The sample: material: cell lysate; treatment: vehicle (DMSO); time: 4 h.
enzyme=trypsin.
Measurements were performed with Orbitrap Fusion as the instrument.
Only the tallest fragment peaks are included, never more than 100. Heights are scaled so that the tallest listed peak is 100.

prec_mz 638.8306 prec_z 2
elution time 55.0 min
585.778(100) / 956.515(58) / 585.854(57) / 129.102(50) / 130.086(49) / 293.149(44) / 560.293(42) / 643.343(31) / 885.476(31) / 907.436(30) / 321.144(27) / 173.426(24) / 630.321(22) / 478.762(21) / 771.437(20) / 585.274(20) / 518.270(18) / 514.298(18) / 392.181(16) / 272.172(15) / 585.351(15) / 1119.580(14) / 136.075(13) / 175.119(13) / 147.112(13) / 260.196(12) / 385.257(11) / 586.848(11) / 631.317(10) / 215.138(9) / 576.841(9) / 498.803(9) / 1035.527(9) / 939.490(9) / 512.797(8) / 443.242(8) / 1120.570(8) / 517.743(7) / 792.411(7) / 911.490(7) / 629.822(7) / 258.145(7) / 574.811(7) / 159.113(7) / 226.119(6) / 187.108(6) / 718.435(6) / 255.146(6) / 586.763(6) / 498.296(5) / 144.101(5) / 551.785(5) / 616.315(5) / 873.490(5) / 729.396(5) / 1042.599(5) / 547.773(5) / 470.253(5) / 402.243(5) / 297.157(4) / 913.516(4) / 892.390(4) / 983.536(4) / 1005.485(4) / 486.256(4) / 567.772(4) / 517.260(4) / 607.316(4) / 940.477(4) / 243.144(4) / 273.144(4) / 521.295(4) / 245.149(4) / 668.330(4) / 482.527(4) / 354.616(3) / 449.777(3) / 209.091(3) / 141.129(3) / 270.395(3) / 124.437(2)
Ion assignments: none made
Candidate: no reliable match